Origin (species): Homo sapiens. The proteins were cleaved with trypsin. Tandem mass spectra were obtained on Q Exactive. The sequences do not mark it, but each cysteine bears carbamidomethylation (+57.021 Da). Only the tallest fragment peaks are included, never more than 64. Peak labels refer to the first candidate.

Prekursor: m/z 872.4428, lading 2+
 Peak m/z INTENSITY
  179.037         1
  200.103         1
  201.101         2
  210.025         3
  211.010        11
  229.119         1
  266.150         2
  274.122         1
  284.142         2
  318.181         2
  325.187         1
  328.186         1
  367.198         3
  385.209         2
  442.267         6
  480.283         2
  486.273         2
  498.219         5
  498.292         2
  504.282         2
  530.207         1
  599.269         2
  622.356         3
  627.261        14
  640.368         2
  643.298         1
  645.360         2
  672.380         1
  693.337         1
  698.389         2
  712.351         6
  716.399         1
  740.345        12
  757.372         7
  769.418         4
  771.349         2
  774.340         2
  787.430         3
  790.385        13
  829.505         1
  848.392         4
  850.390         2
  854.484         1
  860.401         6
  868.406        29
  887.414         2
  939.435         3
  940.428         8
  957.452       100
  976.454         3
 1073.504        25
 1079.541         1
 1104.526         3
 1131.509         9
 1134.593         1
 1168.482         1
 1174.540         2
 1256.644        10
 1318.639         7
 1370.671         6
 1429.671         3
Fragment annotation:
y8: 860.401
y9 +P: 957.452
y10 +F: 1104.526
y12 +TL: 1318.639
b7: 640.368
b8 +F: 787.430
y2-H2O: 200.103
y9-H2O: 939.435
y9-NH3: 940.428
b7-H2O: 622.356
b8-H2O: 769.418
PSVT internal: 385.209
PPSSE internal: 498.219
PSVTL internal: 498.292
PSSEE internal: 530.207
PPSSEE internal: 627.261
PSSEEL internal: 643.298
PSVTLF internal: 645.360
Interpretation: AAPSVTLFPPSSEELQA, probable
Modified residues: none | Calculated monoisotopic mass: 1742.8727 Da | Precursor mass error: -0.9 ppm | Matched intensity: 46% | Bonds covered: 4 of 16 | Precursor neutral mass: 1742.871 Da | Residues whose order the peaks leave open: A1-V5, T6-L7, P10-A17